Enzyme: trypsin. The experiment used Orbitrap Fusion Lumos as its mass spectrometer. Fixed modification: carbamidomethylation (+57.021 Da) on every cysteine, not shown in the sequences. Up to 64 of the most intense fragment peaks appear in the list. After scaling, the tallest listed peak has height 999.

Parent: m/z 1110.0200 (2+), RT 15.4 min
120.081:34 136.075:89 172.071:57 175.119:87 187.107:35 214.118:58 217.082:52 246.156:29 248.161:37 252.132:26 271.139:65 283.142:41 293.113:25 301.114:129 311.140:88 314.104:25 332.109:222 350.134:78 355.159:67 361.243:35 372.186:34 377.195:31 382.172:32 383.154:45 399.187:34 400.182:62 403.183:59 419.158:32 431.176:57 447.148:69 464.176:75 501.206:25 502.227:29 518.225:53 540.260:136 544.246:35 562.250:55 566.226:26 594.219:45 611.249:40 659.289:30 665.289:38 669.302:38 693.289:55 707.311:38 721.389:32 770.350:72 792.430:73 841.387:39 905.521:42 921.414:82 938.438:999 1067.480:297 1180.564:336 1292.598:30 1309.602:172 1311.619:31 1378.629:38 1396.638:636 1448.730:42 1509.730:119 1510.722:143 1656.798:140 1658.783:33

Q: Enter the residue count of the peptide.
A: Residues: 19.

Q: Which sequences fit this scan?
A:
* VNGEYFLSELEPATEYMAR, confident, 99%

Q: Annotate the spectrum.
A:
* 120.081 = immonium F
* 136.075 = immonium Y
* 172.071 = int(NG)
* 175.119 = y1
* 214.118 = b2
* 217.082 = int(SE)
* 246.156 = y2
* 271.139 = b3
* 283.142 = int(YF-CO)
* 293.113 = int(EY)
* 301.114 = int(NGE)
* 311.140 = int(YF)
* 350.134 = int(GEY)
* 372.186 = a4
* 377.195 = y3
* 382.172 = b4-H2O
* 383.154 = b4-NH3
* 399.187 = int(EPAT)
* 400.182 = b4
* 464.176 = int(NGEY)
* 540.260 = y4
* 562.250 = int(PATEY)
* 669.302 = y5
* 693.289 = b6-NH3
* 770.350 = y6
* 841.387 = y7
* 921.414 = y8-NH3
* 938.438 = y8
* 1067.480 = y9
* 1180.564 = y10
* 1309.602 = y11
* 1396.638 = y12
* 1509.730 = y13
* 1510.722 = y13 isotope
* 1656.798 = y14

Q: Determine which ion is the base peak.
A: At m/z 938.438: y8, corresponding to the last 8 residues (PATEYMAR), charge 1+.

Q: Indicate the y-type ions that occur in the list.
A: y1, y2, y3, y4, y5, y6, y7, y8, y9, y10, y11, y12, y13 and y14.

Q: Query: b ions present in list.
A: b2, b3 and b4.